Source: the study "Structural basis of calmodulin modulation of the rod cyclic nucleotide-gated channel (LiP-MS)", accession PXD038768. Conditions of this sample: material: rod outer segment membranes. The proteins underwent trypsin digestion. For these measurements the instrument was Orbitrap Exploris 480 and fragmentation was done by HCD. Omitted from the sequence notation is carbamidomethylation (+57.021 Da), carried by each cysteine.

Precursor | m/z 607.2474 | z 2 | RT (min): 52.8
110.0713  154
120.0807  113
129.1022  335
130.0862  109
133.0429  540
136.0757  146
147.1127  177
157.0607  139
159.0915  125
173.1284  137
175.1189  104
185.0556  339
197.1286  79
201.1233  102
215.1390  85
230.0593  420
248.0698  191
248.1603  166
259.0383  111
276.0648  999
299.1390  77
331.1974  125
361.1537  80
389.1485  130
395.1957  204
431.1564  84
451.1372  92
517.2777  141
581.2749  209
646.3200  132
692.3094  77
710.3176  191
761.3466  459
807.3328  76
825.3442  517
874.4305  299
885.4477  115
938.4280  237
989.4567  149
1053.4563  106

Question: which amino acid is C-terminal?
It is lysine (K).

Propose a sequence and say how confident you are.
CDIDEWM(+15.99)TK, 0.99

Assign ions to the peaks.
y1-18 129.1022 | y1-17 130.0862 | a1 133.0429 | y1 147.1127 | imm W 159.0915 | a2 248.0698 | y2 248.1603 | b2 276.0648 | y3-64 331.1974 | a3 361.1537 | b3 389.1485 | y3 395.1957 | int(DEW) 431.1564 | y4-64 517.2777 | y4 581.2749 | y5-64 646.3200 | y5-18 692.3094 | y5 710.3176 | y6-64 761.3466 | y6-18 807.3328 | y6 825.3442 | y7-64 874.4305 | y7 938.4280 | y8-64 989.4567 | y8 1053.4563

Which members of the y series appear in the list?
y1, y2, y3, y4, y5, y6, y7 and y8.

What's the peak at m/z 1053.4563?
The peak at m/z 1053.4563 is y8: the last 8 residues (DIDEWMTK), charge 1+.